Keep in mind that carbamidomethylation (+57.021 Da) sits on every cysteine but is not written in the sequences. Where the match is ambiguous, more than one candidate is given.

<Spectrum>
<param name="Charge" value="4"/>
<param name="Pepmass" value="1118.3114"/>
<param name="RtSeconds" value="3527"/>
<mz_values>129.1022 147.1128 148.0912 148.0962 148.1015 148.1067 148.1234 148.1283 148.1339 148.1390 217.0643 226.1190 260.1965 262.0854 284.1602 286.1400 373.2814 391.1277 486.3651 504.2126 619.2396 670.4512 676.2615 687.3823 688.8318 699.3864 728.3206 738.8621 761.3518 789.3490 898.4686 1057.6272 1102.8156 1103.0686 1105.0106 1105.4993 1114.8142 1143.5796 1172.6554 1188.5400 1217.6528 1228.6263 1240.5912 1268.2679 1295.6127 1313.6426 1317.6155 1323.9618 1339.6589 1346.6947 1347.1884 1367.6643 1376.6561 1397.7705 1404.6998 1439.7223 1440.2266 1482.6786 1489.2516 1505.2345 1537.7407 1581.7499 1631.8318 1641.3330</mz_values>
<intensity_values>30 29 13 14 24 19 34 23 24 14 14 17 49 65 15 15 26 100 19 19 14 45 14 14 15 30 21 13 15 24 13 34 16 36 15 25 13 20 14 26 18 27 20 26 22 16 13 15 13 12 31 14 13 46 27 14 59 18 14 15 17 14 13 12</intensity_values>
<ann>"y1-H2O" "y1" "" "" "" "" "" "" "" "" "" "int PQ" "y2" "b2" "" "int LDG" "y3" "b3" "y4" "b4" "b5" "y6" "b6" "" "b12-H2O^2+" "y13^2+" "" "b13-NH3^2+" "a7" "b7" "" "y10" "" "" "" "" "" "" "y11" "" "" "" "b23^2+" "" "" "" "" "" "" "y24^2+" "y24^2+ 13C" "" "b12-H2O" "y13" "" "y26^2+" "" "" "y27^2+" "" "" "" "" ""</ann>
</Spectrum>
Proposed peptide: M[Oxidation]NELDGIKQFTTVVADSGDIESIRHYHPQDATTNPSLLLK - 90%
Mods: oxidation on M1 | Explained intensity: 50% | Backbone bonds with an ion: 18 of 39 | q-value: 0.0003 | Protein: Transaldolase A (talA, P0A869) | Measured neutral mass: 4469.216 Da | Residues the ladder does not order: M1-N2, K8-V13, A15-D16, S17-I23, R24-H27, P28-Q29, A31-N34, P35-S36

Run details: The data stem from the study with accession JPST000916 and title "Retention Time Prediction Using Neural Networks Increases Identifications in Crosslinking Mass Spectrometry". The sample comes from Escherichia coli. Experimental condition: material: Fanconi anaemia monoubiquitin ligase complex; extract: SCX fractionation; fraction: SCX 25 to 28. Digestion of the proteins employed trypsin. Mass spectrometer used: Q Exactive.